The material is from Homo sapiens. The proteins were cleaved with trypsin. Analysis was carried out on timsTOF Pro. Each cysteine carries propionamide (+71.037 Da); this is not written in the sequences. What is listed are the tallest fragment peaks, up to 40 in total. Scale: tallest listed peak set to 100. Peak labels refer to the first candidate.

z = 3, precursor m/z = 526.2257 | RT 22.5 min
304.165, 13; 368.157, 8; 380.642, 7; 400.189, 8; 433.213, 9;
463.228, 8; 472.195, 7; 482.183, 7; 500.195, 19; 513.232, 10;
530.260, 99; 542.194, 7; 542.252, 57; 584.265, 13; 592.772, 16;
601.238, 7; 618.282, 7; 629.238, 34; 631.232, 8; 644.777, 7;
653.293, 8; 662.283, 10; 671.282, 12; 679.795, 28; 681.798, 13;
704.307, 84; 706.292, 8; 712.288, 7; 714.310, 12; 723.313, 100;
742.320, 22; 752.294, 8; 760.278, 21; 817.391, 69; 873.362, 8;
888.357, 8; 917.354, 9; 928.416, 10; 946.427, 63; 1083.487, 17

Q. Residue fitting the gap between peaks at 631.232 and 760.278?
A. Here the gap is 129.046, a match for glutamate (E) with its residue mass of 129.043.

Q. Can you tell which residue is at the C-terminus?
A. Arginine (R)

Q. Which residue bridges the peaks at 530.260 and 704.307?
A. A difference of 174.047 is observed; it matches cysteine (C) with propionamide, residue mass 174.046.

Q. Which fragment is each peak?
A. 304.165 [y2 +ER] | 530.260 [y4 +PE] | 704.307 [y5 +C] | 817.391 [y6 +L] | 946.427 [y7 +E] | 1083.487 [y8 +H] | 542.252 [y8^2] | 592.772 [y9^2 +T] | 679.795 [y10^2 +C] | 723.313 [y11^2 +S] | 631.232 [b5] | 760.278 [b6 +E] | 380.642 [b6^2] | 873.362 [b7 +L] | 513.232 [y4-NH3] | 400.189 [y6-H2O^2] | 928.416 [y7-H2O] | 584.265 [y9-NH3^2] | 671.282 [y10-NH3^2] | 714.310 [y11-H2O^2] | 368.157 [int. THE] | 500.195 [int. SCTH]

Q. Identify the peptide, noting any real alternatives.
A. MSCTHELCPEER (99%)

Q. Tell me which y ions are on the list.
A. y2, y4, y5, y6, y7, y8, y9, y10 and y11.

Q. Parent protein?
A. Nck-associated protein 1 (NCKAP1, Q9Y2A7), residues 577 to 588.

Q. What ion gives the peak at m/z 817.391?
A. You are looking at y6 at m/z 817.391, which corresponds to the last 6 residues (LCPEER), charge 1+.